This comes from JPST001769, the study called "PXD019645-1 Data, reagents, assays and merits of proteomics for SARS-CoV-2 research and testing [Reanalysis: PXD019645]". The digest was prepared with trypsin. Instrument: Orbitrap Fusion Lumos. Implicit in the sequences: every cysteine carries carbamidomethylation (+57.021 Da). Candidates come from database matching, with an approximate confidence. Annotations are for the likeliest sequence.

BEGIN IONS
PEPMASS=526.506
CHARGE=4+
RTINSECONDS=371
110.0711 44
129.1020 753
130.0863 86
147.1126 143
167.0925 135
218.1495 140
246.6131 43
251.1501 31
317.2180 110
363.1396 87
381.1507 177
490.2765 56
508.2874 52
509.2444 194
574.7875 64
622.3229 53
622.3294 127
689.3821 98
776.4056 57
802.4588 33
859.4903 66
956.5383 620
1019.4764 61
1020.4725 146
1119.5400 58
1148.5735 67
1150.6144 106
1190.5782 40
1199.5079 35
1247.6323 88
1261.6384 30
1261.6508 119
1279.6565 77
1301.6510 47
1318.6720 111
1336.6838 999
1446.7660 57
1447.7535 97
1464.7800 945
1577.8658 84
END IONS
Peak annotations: 147.11 = y1, 1199.51 = y11, 508.29 = b4, 1190.58 = b10, 129.10 = y1-H2O, 130.09 = y1-NH3, 490.28 = b4-H2O, 110.07 = H immonium
Ranked matches:
1. EKLHIPWGDNSNQQHGDK (toss-up, 60%)
Measured neutral mass: 2101.995 Da